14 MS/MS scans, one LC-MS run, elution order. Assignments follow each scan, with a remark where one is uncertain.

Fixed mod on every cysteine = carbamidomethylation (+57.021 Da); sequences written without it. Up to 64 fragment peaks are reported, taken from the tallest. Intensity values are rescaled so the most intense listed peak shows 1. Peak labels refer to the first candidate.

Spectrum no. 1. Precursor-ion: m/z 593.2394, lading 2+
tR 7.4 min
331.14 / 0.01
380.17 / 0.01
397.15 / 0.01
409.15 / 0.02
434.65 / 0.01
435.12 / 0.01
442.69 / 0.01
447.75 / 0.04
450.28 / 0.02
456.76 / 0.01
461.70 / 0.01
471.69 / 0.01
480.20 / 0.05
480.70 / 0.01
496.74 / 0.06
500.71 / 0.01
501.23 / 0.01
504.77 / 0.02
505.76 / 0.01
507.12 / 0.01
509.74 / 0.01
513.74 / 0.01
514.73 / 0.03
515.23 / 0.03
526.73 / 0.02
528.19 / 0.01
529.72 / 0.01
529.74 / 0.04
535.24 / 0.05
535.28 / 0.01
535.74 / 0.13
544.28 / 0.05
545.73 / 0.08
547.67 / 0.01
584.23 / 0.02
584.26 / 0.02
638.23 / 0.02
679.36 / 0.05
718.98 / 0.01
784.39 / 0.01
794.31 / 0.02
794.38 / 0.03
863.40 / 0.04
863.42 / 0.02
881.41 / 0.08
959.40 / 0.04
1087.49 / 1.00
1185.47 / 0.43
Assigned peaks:
450.28 y3
679.36 y5
794.38 y6
881.41 y7
509.74 y8 2+
507.12 b4
863.40 y7-H2O
501.23 y8-NH3 2+
409.15 b4-H3PO4
638.23 b6-H3PO4
794.31 b7-H3PO4
584.23 p-H2O 2+
1185.47 p
Plausible peptides:
1) S[Phospho]HSDNDRFK: fairly high
Monoisotopic mass: 1184.4612 Da
Mass error: +2.6 ppm
Matched intensity: 28%
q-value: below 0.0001
Source protein: Serine/arginine-rich splicing factor 10 (SRSF10, O75494)

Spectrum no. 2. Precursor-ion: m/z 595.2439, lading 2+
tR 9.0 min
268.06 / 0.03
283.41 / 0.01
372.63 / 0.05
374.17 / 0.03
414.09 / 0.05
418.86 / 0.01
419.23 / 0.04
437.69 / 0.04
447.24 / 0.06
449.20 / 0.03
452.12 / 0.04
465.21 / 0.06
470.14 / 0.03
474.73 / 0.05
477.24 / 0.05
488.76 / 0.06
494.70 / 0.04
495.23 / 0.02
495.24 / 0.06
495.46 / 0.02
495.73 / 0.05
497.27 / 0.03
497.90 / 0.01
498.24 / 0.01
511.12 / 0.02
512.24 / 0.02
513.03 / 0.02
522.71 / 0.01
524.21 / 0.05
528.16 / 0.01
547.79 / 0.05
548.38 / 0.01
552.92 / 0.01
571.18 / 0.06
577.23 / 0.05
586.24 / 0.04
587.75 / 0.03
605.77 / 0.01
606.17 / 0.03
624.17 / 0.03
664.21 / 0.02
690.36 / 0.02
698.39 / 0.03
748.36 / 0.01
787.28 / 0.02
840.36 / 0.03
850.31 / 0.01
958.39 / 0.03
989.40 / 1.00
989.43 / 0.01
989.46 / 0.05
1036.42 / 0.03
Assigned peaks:
419.23 y4
989.40 y8
586.24 p-H2O 2+
374.17 int. TSQG
571.18 int. PY[Phospho]ET
Plausible peptides:
1) AEPY[Phospho]ETSQGK: low

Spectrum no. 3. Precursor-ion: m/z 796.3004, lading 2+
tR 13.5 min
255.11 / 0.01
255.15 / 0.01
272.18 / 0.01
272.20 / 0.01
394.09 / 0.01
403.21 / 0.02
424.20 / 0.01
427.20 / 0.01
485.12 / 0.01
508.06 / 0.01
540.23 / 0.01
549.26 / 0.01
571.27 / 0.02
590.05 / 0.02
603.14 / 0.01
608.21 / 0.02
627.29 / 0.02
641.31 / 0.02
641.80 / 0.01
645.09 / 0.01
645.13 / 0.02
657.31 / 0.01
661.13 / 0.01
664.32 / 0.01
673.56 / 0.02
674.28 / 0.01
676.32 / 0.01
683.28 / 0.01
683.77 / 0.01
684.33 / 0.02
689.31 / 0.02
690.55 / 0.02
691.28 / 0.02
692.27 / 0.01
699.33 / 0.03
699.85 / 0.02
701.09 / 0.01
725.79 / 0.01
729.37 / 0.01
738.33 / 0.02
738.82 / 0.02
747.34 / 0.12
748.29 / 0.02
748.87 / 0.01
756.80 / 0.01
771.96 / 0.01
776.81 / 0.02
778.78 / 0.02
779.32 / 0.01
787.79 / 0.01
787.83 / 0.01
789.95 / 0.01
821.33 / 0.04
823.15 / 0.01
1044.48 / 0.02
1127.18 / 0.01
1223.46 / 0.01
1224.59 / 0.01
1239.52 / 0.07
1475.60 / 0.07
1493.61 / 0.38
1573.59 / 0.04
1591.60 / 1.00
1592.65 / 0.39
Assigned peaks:
272.18 y2
821.33 y7
1239.52 y11
608.21 b7
1044.48 y10-H3PO4
571.27 y11-H3PO4 2+
683.28 y13-H3PO4 2+
255.11 b4-H3PO4
787.79 p-NH3 2+
1591.60 p
Plausible peptides:
1) AGGS[Phospho]PASYHGSTS[Phospho]PR: medium
2) AGGS[Phospho]PASYHGS[Phospho]TSPR: very low
3) AGGS[Phospho]PASYHGST[Phospho]SPR: very low
Localization is not certain.

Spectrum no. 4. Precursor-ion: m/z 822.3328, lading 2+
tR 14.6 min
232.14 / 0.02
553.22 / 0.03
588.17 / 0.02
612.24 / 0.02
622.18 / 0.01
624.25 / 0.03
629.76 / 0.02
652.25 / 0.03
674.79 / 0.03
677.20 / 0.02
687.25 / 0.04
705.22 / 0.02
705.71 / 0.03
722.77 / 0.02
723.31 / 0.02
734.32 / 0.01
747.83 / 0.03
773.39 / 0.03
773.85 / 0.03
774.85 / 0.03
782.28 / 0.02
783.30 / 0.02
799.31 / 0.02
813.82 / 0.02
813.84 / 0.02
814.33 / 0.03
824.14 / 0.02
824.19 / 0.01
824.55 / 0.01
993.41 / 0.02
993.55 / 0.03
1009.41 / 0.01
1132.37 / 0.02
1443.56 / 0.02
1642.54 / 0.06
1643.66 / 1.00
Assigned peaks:
232.14 y2
734.32 y6
1443.56 y11
652.25 b5
1009.41 b8
813.82 p-NH3 2+
1643.66 p
Plausible peptides:
1) TVY[Phospho]HAEEVQCDGR: fairly high
Monoisotopic mass: 1642.6447 Da
Mass error: +3.9 ppm
Matched intensity: 62%
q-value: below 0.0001
Source protein: Cysteine and glycine-rich protein 2 (CSRP2, Q16527)

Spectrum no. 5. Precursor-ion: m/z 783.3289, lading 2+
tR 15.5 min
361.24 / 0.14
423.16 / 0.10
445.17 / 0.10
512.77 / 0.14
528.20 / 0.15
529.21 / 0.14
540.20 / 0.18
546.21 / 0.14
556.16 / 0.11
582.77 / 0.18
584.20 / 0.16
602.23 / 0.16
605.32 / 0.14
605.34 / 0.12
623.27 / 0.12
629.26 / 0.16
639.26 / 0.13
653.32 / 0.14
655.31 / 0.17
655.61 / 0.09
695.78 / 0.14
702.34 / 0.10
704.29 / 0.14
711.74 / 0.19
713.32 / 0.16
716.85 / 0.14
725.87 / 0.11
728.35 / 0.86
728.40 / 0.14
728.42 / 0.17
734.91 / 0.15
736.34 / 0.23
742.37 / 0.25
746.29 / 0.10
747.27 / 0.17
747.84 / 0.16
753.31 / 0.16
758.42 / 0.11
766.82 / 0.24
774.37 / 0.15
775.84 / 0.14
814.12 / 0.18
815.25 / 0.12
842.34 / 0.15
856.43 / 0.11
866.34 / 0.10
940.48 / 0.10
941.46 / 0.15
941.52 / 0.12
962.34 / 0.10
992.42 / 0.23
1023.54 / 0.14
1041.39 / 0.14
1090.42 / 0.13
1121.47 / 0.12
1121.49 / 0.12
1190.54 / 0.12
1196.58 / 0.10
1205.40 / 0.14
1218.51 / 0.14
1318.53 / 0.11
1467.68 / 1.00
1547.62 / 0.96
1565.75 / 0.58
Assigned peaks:
361.24 y3
605.32 y5
742.37 y6
940.48 y8
1121.49 y9
704.29 y12 2+
445.17 b5
1205.40 b11
1218.51 y10-H2O
655.31 y12-H3PO4 2+
695.78 y12-NH3 2+
528.20 b6-H3PO4
992.42 b10-H3PO4
Plausible peptides:
1) ASNGDT[Phospho]PTHEDLTK: fairly high
2) ASNGDTPT[Phospho]HEDLTK: very low
Localization is not certain.
Monoisotopic mass: 1564.6406 Da
Mass error: +1.7 ppm
Matched intensity: 16%
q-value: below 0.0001
Source protein: Protein 4.1 (EPB41, P11171)

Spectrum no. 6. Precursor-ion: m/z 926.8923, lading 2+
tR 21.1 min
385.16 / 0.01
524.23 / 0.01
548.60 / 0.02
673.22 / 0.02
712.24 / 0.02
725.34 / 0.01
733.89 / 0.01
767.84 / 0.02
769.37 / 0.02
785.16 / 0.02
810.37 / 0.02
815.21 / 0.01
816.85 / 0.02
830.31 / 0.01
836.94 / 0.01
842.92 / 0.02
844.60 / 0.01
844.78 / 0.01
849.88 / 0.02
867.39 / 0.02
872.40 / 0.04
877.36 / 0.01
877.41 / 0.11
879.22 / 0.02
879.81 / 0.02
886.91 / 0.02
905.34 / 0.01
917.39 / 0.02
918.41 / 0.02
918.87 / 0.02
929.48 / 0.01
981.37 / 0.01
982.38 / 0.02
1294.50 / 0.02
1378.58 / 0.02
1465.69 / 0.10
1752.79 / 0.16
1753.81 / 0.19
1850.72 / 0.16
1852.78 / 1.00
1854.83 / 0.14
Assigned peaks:
872.40 y7
1465.69 y12
816.85 y13 2+
981.37 b8
1852.78 p
Plausible peptides:
1) YGS[Phospho]PPQRDPNWNGER: fairly high
Monoisotopic mass: 1851.7690 Da
Mass error: +0.6 ppm
Matched intensity: 49%
Source protein: Protein CASC3 (CASC3, O15234)

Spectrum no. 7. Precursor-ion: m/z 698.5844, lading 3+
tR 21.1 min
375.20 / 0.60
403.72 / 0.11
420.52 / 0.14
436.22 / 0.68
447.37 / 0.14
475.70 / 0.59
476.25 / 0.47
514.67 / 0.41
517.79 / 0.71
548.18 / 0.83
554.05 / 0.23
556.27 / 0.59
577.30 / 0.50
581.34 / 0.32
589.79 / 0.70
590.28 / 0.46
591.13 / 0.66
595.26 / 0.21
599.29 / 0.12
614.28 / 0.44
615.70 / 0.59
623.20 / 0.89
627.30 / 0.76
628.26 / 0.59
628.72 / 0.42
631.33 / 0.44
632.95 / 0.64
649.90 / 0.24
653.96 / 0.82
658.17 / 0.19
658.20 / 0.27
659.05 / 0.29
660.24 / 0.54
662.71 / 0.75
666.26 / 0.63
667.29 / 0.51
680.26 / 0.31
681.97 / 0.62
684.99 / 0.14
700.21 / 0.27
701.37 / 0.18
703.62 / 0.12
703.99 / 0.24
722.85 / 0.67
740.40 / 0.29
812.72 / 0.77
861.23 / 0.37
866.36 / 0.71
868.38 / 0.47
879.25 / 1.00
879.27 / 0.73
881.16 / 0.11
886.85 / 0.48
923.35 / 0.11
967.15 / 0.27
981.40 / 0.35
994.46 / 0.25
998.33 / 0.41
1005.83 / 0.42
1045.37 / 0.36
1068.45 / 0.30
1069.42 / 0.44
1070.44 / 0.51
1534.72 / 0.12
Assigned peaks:
375.20 y3
476.25 y4
577.30 y5
866.36 y7
981.40 y8
1068.45 y9
879.25 b7
861.23 b7-H2O
548.18 b9-H2O 2+
Plausible peptides:
1) KS[Phospho]S[Phospho]ADTEFSDECTTAER: low
2) KS[Phospho]SADT[Phospho]EFSDECTTAER: very low
3) KSS[Phospho]ADT[Phospho]EFSDECTTAER: very low
4) KS[Phospho]SADTEFS[Phospho]DECTTAER: very low
Localization is not certain.

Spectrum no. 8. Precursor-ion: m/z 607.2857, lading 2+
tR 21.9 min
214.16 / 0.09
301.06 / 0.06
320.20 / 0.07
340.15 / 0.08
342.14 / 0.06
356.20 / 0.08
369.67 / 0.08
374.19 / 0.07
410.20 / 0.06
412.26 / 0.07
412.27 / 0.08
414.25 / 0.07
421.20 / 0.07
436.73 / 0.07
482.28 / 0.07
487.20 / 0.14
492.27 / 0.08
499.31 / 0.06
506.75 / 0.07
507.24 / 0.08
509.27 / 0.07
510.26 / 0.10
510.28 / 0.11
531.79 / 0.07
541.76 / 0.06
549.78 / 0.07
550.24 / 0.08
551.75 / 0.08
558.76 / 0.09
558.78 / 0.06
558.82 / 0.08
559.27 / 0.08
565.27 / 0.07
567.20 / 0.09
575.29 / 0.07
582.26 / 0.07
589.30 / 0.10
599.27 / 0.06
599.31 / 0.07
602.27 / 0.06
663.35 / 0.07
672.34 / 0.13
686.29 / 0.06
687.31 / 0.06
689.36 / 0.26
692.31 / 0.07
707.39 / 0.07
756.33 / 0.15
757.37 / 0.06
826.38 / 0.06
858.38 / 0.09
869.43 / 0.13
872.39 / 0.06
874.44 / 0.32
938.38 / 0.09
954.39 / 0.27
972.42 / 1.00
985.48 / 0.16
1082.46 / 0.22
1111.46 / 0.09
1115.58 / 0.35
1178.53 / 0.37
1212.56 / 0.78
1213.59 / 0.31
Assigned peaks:
509.27 y4
858.38 y7
972.42 y8
356.20 b3
589.30 y5-NH3
689.36 y6-H3PO4
874.44 y8-H3PO4
954.39 y8-H2O
1082.46 y9-H2O
410.20 b4-NH3
510.26 b5-H3PO4
214.16 a2
Plausible peptides:
1) LQNAT[Phospho]PTNFK: medium
2) LQNATPT[Phospho]NFK: very low
Localization is not certain.
Source protein: Testis-expressed protein 10 (TEX10, Q9NXF1)

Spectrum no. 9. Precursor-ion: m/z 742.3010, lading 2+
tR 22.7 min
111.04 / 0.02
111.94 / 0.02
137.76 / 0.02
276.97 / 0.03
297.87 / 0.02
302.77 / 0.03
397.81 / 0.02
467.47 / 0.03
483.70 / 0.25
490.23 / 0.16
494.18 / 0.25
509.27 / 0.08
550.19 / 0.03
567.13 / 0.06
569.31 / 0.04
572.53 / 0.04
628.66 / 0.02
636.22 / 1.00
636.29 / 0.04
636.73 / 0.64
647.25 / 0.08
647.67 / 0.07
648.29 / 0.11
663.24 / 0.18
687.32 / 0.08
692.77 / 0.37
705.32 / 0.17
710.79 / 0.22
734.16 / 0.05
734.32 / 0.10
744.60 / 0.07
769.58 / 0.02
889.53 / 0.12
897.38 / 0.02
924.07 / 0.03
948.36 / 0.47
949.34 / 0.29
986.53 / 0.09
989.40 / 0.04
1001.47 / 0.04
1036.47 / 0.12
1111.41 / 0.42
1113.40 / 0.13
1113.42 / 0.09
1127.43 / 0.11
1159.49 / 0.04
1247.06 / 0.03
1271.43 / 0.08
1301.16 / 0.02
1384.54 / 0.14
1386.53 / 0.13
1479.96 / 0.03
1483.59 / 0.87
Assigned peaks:
648.29 y5
705.32 y6
948.36 y7
1111.41 y8
1271.43 y9
636.22 y9 2+
1384.54 y10
692.77 y10 2+
1483.59 p
567.13 int. CYY[Phospho]
Plausible peptides:
1) VLCYY[Phospho]GSQEER: fairly high
Monoisotopic mass: 1482.5850 Da
Mass error: +1.6 ppm
Matched intensity: 48%
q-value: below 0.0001
Source protein: SWI/SNF-related matrix-associated actin-dependent regulator of chromatin subfamily A containing DEAD/H box 1 (SMARCAD1, Q9H4L7)

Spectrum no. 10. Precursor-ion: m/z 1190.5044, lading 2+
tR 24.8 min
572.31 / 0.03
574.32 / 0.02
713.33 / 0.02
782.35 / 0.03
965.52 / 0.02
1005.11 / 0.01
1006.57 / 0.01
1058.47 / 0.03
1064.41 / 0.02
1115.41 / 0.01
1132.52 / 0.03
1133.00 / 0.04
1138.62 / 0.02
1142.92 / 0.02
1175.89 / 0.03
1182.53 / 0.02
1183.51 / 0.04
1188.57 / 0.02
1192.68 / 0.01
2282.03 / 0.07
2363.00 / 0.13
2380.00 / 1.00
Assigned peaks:
572.31 y6
965.52 y10
1132.52 y11
713.33 b6
1064.41 b9
782.35 b7-H3PO4
2380.00 p
Plausible peptides:
1) EHYPVSS[Phospho]PSSPS[Phospho]PPAQPGGVSR: medium
2) EHYPVSSPS[Phospho]SPS[Phospho]PPAQPGGVSR: very low
Localization is not certain.

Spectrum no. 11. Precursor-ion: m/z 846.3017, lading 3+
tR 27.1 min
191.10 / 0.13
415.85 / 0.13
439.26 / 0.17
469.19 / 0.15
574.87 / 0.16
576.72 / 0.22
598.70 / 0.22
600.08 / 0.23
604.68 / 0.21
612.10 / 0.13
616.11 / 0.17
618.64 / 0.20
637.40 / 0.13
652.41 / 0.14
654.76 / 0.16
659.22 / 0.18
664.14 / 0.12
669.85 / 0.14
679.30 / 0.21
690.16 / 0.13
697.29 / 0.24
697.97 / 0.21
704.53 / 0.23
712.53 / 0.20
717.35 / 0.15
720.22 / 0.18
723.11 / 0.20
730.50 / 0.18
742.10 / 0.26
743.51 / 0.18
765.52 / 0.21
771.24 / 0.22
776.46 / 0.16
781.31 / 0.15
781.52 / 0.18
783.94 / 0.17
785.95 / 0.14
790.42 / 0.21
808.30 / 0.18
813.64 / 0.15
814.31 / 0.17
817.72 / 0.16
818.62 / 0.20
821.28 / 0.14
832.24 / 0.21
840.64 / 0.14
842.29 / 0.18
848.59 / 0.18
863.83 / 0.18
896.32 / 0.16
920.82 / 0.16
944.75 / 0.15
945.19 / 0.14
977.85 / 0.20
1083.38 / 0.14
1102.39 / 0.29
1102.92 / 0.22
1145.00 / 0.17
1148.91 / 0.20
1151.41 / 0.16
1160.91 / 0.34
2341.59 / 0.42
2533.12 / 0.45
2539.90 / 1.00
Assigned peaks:
920.82 y17 2+
1102.39 y20 2+
697.29 b6
1151.41 y21-NH3 2+
813.64 p-H3PO4 3+
840.64 p-NH3 3+
Plausible peptides:
1) SMDSYLNQSY[Phospho]GMDNHS[Phospho]GGGGGSR: very low
2) SMDSYLNQSYGMDNHS[Phospho]GGGGGS[Phospho]R: very low
3) SMDSYLNQS[Phospho]Y[Phospho]GMDNHSGGGGGSR: very low
4) SMDSYLNQSY[Phospho]GMDNHSGGGGGS[Phospho]R: very low
Localization is not certain.

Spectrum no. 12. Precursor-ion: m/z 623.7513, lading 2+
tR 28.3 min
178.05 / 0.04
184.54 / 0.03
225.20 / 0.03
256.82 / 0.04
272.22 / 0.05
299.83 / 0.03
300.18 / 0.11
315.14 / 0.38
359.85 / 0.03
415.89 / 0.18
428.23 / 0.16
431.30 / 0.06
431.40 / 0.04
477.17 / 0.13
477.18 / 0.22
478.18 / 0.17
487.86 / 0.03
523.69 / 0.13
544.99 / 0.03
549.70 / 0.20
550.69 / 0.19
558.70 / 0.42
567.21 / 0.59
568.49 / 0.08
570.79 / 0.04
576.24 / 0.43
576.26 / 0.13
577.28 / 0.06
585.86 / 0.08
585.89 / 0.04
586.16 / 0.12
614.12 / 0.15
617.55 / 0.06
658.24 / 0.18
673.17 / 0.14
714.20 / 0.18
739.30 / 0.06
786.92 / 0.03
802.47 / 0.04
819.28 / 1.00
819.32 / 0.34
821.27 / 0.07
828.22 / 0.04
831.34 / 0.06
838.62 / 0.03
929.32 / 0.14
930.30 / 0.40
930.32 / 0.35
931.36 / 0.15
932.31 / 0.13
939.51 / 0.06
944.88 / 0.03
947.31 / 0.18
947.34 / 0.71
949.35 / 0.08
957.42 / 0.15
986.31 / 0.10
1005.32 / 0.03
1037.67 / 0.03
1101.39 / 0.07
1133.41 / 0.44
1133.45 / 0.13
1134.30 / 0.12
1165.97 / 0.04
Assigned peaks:
477.17 y3
576.24 y4
819.28 y5
947.34 y6
1133.41 y7
567.21 y7 2+
300.18 b2
428.23 b3
929.32 y6-H2O
930.30 y6-NH3
558.70 y7-NH3 2+
315.14 int. WQ
714.20 int. QY[Phospho]VY[Phospho]
Plausible peptides:
1) IWQY[Phospho]VY[Phospho]SK: high
Monoisotopic mass: 1245.4872 Da
Mass error: +0.6 ppm
Matched intensity: 51%
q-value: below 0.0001

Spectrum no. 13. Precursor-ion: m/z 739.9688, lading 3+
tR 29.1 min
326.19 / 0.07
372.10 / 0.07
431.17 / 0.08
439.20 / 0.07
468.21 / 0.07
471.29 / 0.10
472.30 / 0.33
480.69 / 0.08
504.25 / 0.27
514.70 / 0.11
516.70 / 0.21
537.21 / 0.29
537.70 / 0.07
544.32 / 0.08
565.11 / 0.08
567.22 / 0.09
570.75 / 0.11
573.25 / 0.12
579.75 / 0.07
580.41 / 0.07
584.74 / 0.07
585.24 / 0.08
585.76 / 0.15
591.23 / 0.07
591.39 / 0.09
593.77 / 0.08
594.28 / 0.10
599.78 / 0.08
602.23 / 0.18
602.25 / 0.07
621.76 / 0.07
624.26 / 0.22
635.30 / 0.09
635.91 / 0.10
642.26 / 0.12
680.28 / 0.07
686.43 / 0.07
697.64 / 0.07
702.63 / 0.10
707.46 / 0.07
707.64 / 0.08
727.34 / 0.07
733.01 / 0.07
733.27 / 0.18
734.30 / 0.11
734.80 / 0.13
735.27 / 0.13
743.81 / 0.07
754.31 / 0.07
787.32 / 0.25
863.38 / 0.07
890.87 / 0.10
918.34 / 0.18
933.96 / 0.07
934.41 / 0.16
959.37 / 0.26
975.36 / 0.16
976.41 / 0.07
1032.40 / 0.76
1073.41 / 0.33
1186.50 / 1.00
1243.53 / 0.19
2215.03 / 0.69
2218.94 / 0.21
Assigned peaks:
602.23 y4
733.27 y5
431.17 y6 2+
918.34 y7
975.36 y8
1032.40 y9
516.70 y9 2+
573.25 y10 2+
567.22 b6
624.26 b7
787.32 b8
959.37 b10
1073.41 b11
537.21 b11 2+
1186.50 b12
1243.53 b13
504.25 y4-H3PO4
635.30 y5-H3PO4
439.20 y8-H3PO4 2+
934.41 y9-H3PO4
621.76 y11-NH3 2+
584.74 b12-H2O 2+
585.24 b12-NH3 2+
642.26 b14-NH3 2+
734.80 b16-NH3 2+
734.30 p-NH3 3+
Plausible peptides:
1) HSMGPGGYGDNLGGGQMYS[Phospho]PR: high
Monoisotopic mass: 2216.8769 Da
Mass error: +3.5 ppm
Matched intensity: 58%
Source protein: Pre-B-cell leukemia transcription factor 2 (PBX2, P40425)

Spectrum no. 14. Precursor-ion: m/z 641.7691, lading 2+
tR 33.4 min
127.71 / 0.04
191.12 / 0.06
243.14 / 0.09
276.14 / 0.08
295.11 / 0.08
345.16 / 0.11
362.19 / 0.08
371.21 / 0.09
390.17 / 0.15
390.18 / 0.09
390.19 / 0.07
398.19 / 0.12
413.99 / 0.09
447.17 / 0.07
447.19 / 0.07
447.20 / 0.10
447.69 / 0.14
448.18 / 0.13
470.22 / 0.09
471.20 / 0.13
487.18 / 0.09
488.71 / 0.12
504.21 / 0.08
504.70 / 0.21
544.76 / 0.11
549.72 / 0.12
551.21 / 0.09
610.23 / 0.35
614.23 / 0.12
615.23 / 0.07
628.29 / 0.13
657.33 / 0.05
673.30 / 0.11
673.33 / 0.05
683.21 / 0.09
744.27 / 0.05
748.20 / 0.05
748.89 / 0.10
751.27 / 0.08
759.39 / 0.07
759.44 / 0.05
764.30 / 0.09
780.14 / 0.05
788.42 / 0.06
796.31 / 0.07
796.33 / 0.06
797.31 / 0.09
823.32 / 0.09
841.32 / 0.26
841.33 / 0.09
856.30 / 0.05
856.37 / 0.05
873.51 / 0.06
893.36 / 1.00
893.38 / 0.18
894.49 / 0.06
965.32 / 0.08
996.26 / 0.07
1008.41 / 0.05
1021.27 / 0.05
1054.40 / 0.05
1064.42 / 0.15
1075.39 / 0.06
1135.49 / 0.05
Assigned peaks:
610.23 y4
796.31 y5
893.36 y6
504.21 y7 2+
1064.42 y8
276.14 b3
390.18 b4
673.30 b6
191.12 a2
447.20 int. PWY
Plausible peptides:
1) FAGNPWYY[Phospho]GK: fairly high
2) FAGNPWY[Phospho]YGK: very low
Localization is not certain.
Monoisotopic mass: 1281.5220 Da
Mass error: +1.3 ppm
Matched intensity: 30%
Source protein: SH2/SH3 adapter protein NCK1 (NCK1, P16333)

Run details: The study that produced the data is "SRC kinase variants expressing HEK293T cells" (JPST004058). The sample analysed here came from Homo sapiens. Sample details: strain: HEK293T; material: cell lysate; extract: TiO2 phosphopeptide enrichment. Protein digestion was performed with trypsin.